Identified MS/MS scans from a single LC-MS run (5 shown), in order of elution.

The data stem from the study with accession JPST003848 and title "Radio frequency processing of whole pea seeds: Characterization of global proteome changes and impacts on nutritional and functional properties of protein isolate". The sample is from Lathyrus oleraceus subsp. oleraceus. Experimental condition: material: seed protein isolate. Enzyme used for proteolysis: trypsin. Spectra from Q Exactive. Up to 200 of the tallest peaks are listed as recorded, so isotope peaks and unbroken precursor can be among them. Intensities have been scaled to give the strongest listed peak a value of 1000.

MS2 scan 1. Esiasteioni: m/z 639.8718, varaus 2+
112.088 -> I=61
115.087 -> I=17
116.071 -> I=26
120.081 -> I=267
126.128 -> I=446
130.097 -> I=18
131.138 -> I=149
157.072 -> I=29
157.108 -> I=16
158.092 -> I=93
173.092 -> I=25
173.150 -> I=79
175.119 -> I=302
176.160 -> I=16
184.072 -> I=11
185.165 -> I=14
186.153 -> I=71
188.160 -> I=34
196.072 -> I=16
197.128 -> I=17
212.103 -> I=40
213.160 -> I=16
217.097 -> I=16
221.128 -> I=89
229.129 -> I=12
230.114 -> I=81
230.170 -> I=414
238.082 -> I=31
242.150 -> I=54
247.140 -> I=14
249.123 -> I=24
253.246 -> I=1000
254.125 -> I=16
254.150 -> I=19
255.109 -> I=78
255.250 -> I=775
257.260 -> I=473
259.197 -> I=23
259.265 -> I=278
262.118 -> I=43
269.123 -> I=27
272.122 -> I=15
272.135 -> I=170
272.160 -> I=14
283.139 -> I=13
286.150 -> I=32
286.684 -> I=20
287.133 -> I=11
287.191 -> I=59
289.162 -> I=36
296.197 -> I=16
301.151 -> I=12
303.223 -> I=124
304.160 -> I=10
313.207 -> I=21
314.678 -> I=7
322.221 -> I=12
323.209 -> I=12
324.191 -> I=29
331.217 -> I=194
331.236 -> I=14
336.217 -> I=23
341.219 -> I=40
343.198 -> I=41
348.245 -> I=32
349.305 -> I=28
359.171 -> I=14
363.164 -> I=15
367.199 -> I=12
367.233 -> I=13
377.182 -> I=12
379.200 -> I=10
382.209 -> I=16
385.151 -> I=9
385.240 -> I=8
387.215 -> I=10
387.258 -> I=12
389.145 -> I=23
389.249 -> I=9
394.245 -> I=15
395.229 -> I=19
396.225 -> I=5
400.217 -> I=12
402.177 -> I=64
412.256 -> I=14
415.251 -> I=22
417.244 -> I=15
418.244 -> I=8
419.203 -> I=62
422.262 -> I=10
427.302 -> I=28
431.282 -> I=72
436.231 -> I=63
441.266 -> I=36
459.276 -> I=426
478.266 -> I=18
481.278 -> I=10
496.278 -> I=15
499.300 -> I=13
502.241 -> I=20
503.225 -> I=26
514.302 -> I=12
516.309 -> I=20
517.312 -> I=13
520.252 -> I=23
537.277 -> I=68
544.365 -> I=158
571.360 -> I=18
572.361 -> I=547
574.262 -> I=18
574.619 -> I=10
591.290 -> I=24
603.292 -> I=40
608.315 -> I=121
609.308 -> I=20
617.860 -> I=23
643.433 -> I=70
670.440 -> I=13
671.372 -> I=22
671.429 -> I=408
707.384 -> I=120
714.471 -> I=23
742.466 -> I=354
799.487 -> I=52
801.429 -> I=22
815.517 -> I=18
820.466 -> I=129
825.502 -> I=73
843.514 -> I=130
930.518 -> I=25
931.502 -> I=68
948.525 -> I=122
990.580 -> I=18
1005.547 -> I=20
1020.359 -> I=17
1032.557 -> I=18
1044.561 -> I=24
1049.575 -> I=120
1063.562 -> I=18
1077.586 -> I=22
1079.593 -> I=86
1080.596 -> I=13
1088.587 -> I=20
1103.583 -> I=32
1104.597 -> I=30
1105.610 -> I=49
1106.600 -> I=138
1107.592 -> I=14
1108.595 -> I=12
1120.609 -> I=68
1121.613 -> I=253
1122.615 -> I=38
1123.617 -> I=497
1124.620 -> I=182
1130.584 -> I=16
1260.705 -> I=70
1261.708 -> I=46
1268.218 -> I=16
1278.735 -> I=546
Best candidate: (tmt)-TQLVATFNR, confident
Molecular formula: C54[13C]4H96N15[15N]O16
Error: -0.3 ppm
Stretches of unproven order: none
Ions assigned:
112.088,immonium R-NH3
120.081,immonium F
126.128,reporter
131.138,reporter
157.108,y1-H2O
158.092,y1-NH3
175.119,y1
230.170,tag ion
254.150,int(VAT-H2O)
272.135,y2-NH3
272.160,int(VAT)
289.162,y2
303.223,a1
331.217,b1
341.219,int(QLV)
363.164,int(TFN)
412.256,int(QLVA)
419.203,y3-NH3
431.282,a2
436.231,y3
441.266,b2-H2O
459.276,b2
520.252,y4-NH3
537.277,y4
544.365,a3
572.361,b3
591.290,y5-NH3
608.315,y5
643.433,a4
671.429,b4
707.384,y6
714.471,a5
742.466,b5
815.517,a6
820.466,y7
825.502,b6-H2O
843.514,b6
930.518,y8-H2O
931.502,y8-NH3
948.525,y8
990.580,b7
1278.735,p

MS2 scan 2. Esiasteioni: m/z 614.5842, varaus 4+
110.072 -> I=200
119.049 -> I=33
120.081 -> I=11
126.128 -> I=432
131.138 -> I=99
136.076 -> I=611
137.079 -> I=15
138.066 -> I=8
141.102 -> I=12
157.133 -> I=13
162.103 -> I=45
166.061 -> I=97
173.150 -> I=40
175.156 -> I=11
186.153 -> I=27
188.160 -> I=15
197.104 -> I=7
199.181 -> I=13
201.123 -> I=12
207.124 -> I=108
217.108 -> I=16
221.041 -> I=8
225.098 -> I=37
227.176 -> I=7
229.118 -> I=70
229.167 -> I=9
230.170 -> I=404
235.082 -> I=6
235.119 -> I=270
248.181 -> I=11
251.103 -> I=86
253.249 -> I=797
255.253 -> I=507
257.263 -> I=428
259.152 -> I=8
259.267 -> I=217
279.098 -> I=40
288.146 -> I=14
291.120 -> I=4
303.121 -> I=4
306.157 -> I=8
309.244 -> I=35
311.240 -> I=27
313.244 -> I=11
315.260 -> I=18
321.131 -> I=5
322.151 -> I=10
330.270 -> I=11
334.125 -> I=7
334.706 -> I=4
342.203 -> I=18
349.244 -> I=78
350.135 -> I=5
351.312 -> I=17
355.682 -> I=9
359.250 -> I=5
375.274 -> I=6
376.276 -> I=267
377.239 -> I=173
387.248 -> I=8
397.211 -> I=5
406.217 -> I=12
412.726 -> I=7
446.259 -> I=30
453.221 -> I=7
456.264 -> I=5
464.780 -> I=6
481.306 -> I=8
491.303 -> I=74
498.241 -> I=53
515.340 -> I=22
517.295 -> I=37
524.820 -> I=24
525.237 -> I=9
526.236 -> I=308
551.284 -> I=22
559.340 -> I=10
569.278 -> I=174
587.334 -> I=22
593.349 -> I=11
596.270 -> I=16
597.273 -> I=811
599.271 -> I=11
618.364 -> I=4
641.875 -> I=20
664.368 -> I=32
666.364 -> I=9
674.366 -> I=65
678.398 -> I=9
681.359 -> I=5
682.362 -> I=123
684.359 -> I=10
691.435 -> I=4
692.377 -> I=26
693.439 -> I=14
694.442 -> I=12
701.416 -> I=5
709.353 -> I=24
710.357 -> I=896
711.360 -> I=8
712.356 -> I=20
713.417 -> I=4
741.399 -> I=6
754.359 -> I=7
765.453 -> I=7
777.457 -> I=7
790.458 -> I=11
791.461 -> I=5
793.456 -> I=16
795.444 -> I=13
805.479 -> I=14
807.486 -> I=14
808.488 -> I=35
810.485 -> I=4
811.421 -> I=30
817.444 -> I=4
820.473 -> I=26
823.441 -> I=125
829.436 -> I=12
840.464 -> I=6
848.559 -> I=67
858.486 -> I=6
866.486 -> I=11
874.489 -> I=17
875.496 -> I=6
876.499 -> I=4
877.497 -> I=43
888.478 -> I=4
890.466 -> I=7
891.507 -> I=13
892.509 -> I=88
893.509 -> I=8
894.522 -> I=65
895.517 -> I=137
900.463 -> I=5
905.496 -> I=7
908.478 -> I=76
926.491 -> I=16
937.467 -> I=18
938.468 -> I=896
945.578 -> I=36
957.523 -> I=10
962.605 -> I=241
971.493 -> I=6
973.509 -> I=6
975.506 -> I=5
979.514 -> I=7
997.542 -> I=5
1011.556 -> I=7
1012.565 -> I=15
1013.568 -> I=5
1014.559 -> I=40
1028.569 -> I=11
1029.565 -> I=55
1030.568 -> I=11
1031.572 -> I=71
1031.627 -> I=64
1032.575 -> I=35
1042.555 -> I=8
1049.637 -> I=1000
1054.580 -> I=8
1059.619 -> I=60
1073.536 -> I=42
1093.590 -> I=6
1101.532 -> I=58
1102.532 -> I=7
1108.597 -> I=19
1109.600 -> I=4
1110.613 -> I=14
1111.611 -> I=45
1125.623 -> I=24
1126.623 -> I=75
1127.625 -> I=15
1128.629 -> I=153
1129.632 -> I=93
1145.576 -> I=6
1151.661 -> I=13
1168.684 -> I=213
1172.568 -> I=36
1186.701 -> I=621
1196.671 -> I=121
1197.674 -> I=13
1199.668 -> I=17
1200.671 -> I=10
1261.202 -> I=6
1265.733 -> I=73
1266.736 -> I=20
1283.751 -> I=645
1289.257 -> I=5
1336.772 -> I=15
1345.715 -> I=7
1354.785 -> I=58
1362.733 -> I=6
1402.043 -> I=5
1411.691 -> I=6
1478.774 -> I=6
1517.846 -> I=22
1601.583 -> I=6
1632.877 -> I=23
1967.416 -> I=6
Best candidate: [+229.1629]-FC[+45.9877]ALIDYAPHSNK[+229.1629]DK[+229.1629], fairly confident
Ions assigned:
110.072,immonium H
120.081,immonium F
126.128,reporter
131.138,reporter
136.076,immonium Y
137.079,immonium Y isotope
197.104,int(HS-CO)
199.181,int(LI-CO)
201.123,int(ID-CO)
207.124,int(PH-CO)
221.041,int(C[+45.9877]A)
225.098,int(HS)
227.176,int(LI)
229.118,int(ID)
230.170,tag ion
235.119,int(PH)
251.103,int(DY-CO)
279.098,int(DY)
306.157,int(APH)
322.151,int(PHS)
334.125,int(C[+45.9877]AL)
342.203,int(LID)
349.244,a1
350.135,int(DYA)
359.250,y1-NH3
376.276,y1
377.239,b1
491.303,y2
498.241,a2
526.236,b2
559.340,int(SNK[+229.1629])
569.278,a3
587.334,int(NK[+229.1629]D)
597.273,b3
674.366,int(SNK[+229.1629]D)
682.362,a4
710.357,b4
711.360,b4 isotope
793.456,int(PHSNK[+229.1629])
795.444,a5
823.441,b5
848.559,y3
908.478,int(PHSNK[+229.1629]D)
938.468,b6
945.578,y4-NH3
962.605,y4
1031.627,y5-H2O
1049.637,y5
1073.536,a7
1101.532,b7
1102.532,b7 isotope
1168.684,y6-H2O
1172.568,b8
1186.701,y6
1265.733,y7-H2O
1266.736,y7-H2O isotope
1283.751,y7
1336.772,y8-H2O
1354.785,y8
1517.846,y9
1632.877,y10

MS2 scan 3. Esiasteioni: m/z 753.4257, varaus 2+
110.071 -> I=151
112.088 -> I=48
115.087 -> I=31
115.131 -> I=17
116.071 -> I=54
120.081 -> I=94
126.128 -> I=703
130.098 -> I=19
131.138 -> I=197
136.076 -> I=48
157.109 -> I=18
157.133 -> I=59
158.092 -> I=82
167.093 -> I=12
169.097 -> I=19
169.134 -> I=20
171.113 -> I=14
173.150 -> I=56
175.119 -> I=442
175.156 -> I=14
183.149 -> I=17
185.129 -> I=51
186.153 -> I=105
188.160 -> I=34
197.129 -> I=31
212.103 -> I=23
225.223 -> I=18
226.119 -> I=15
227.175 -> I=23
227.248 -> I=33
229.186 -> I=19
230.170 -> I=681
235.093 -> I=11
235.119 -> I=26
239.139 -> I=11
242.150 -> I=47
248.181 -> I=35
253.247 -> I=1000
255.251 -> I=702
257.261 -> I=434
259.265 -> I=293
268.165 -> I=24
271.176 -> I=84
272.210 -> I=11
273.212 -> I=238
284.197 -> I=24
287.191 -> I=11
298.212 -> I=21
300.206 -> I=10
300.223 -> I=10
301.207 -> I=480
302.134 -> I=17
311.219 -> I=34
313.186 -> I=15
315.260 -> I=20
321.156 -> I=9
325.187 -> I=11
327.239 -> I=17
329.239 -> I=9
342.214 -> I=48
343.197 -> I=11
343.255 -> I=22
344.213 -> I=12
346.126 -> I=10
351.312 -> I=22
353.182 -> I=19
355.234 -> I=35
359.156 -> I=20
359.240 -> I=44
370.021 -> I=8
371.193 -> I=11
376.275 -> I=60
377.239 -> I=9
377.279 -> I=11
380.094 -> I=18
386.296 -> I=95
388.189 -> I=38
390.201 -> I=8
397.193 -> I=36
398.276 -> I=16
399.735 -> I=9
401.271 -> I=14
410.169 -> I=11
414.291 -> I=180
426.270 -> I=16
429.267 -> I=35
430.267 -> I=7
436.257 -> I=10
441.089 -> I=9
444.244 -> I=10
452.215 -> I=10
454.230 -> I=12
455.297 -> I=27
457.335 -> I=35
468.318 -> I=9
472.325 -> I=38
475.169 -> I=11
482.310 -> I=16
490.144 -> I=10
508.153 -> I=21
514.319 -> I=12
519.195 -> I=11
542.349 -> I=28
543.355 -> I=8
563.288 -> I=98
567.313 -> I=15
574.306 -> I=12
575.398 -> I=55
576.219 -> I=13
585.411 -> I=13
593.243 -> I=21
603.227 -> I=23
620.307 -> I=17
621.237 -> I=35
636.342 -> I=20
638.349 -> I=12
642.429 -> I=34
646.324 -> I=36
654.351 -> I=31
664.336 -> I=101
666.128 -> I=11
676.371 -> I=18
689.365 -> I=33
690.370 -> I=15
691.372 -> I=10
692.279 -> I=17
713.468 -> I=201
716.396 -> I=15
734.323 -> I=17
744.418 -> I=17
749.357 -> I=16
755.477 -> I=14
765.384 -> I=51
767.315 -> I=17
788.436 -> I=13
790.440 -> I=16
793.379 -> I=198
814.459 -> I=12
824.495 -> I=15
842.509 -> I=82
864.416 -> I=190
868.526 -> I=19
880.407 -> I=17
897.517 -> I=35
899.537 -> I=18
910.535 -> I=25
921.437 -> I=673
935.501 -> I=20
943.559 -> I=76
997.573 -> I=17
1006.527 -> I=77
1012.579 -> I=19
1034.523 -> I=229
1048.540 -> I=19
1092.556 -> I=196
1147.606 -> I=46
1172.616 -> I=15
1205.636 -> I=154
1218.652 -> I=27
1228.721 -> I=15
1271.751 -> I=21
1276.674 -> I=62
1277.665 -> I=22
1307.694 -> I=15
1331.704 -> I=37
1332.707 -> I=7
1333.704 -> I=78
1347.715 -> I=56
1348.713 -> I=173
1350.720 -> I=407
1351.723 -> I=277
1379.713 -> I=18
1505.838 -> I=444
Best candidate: [+229.1629]-AIC[+45.9877]TEAGLLALR, fairly confident
Ions assigned:
112.088,immonium R-NH3
126.128,reporter
131.138,reporter
157.109,y1-H2O
158.092,y1-NH3
175.119,y1
230.170,tag ion
242.150,int(AGL)
271.176,y2-NH3
273.212,a1
284.197,int(GLL)
298.212,int(LLA)
301.207,b1
302.134,int(TEA)
342.214,y3-NH3
355.234,int(AGLL)
359.156,int(TEAG)
359.240,y3
371.193,int(EAGL)
380.094,int(C[+45.9877]TE)
386.296,a2
414.291,b2
455.297,y4-NH3
472.325,y4
563.288,b3
585.411,y5
636.342,a4
642.429,y6
646.324,b4-H2O
664.336,b4
713.468,y7
744.418,p-H2O^2+
765.384,a5
793.379,b5
824.495,y8-H2O
842.509,y8
864.416,b6
921.437,b7
943.559,y9
1006.527,a8
1034.523,b8
1092.556,y10
1147.606,b9
1205.636,y11
1218.652,b10
1505.838,p

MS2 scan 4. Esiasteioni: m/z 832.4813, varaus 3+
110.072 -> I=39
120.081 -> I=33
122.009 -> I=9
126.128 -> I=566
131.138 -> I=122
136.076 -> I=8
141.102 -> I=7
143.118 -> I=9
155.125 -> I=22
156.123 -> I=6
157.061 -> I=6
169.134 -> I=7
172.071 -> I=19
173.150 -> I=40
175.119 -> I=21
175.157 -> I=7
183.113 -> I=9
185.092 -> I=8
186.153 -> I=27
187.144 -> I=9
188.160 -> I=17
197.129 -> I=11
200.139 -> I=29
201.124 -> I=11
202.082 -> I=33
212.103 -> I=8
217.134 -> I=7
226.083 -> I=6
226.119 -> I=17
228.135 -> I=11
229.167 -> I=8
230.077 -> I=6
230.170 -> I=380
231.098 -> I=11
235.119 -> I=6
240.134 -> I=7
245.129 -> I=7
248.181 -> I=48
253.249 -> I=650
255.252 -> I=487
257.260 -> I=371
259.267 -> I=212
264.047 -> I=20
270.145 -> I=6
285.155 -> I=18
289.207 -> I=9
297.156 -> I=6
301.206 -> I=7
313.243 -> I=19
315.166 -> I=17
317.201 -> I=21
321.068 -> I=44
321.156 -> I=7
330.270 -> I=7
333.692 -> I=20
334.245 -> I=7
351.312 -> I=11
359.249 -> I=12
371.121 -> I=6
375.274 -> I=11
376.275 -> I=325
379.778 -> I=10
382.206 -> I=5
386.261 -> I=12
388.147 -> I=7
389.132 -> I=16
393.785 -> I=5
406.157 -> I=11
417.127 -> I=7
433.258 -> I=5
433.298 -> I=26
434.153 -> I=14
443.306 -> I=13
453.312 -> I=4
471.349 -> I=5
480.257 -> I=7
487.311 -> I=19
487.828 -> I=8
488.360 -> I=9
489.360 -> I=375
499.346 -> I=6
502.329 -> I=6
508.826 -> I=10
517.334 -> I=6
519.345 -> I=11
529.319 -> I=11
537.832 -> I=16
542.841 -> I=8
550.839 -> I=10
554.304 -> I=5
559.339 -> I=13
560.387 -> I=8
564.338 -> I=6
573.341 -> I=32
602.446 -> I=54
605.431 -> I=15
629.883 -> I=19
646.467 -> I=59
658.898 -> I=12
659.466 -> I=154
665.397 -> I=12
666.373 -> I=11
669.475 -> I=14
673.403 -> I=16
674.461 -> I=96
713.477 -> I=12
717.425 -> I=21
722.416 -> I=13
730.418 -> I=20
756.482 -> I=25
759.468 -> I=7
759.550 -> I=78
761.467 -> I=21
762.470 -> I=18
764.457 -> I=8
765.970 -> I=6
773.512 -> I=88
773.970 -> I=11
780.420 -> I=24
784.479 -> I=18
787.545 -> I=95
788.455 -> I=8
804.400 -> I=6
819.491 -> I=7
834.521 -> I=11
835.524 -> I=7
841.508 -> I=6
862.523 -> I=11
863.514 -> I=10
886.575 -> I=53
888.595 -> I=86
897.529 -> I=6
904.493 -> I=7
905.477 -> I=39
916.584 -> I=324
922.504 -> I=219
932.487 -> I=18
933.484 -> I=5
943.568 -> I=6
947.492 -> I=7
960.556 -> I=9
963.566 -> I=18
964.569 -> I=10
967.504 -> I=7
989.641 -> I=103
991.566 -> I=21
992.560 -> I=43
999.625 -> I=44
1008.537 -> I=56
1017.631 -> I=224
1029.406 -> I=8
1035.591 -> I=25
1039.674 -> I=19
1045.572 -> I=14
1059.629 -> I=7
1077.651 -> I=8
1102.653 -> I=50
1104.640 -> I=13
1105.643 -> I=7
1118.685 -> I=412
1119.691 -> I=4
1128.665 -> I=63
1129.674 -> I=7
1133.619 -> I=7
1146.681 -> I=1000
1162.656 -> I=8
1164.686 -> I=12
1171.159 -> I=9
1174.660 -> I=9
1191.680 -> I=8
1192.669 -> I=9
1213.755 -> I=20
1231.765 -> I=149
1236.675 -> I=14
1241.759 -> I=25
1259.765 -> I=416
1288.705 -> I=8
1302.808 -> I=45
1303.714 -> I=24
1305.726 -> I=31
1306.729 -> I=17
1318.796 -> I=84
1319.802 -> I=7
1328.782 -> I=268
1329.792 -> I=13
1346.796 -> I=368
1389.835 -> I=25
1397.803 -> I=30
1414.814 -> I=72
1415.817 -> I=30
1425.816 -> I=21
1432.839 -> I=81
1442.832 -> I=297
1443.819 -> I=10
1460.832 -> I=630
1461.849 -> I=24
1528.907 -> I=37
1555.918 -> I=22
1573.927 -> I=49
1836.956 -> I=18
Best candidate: [+229.1629]-SK[+229.1629]IETELSNIC[+45.9877]NGILK[+229.1629], fairly confident
Ions assigned:
126.128,reporter
131.138,reporter
172.071,int(NG)
183.113,int(LS-H2O)
200.139,int(NI-CO)
201.124,int(LS)
202.082,int(SN)
228.135,int(NI)
230.170,tag ion
231.098,int(ET)
264.047,int(C[+45.9877]N)
285.155,int(NGI)
289.207,a1
297.156,int(LSN-H2O)
315.166,int(LSN)
317.201,b1
321.068,int(C[+45.9877]NG)
359.249,y1-NH3
376.275,y1
434.153,int(IC[+45.9877]NG)
471.349,y2-H2O
489.360,y2
602.446,y3
646.467,a2
659.466,y4
665.397,b8-NH3^2+
666.373,y10-H2O^2+
674.461,b2
722.416,b9-NH3^2+
756.482,y5-NH3
759.550,a3
773.512,y5
787.545,b3
888.595,a4
905.477,y6-NH3
916.584,b4
922.504,y6
947.492,b13^2+
989.641,a5
999.625,b5-H2O
1017.631,b5
1035.591,y7
1118.685,a6
1119.691,a6 isotope
1128.665,b6-H2O
1129.674,b6-H2O isotope
1146.681,b6
1231.765,a7
1236.675,y9
1241.759,b7-H2O
1259.765,b7
1318.796,a8
1319.802,a8 isotope
1328.782,b8-H2O
1329.792,b8-H2O isotope
1346.796,b8
1432.839,a9
1442.832,b9-H2O
1460.832,b9
1555.918,b10-H2O
1573.927,b10
1836.956,b12

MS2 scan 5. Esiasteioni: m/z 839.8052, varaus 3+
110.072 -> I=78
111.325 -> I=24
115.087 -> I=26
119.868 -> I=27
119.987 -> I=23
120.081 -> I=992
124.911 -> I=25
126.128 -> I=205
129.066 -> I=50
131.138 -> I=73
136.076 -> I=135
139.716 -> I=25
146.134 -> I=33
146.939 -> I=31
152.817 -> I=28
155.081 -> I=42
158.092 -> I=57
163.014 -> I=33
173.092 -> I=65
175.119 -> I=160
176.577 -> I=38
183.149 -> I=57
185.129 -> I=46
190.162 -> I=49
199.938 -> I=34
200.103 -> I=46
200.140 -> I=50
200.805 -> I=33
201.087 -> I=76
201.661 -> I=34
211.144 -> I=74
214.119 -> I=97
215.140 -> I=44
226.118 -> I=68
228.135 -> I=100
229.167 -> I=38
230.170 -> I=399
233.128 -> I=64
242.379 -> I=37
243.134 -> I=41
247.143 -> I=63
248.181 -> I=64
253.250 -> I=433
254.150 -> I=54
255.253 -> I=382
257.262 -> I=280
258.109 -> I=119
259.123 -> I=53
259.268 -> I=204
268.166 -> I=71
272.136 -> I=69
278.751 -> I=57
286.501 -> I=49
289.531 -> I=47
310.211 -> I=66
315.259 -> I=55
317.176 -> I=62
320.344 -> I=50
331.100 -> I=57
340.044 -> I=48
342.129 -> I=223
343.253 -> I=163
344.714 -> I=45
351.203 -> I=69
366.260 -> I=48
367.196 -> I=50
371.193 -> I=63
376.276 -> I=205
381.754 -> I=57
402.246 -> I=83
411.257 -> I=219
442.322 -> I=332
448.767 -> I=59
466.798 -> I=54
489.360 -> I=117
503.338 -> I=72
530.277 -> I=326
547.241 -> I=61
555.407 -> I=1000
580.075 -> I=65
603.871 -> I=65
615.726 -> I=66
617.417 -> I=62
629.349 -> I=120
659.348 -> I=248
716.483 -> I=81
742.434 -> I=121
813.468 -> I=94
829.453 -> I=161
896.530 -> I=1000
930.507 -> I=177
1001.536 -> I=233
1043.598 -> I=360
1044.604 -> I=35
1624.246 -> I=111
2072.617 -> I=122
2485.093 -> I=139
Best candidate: (tmt)-LVLPEDFFVNIATAVGAEINR, confident
Molecular formula: C113[13C]4H186N27[15N]O33
Error: +3.8 ppm
Stretches of unproven order: P4-D6, F8-I11, A14-V15, G16-E18, I19-N20
Ions assigned:
120.081,immonium F
126.128,reporter
129.066,int(GA)
131.138,reporter
155.081,int(AT-H2O)
158.092,y1-NH3
173.092,int(AT)
175.119,y1
183.149,int(LP-CO)
185.129,int(IA)
200.140,int(NI-CO)
201.087,int(AE)
211.144,int(LP)
214.119,int(VN)
215.140,int(EI-CO)
228.135,int(NI)
230.170,tag ion
243.134,int(EI)
247.143,int(FV)
258.109,int(GAE)
272.136,y2-NH3
310.211,int(VLP)
315.259,a1
342.129,int(PED)
343.253,b1
371.193,int(GAEI)
402.246,y3
442.322,b2
555.407,b3
659.348,y6
829.453,y8
896.530,b6
930.507,y9
1001.536,y10
1043.598,b7
1044.604,b7 isotope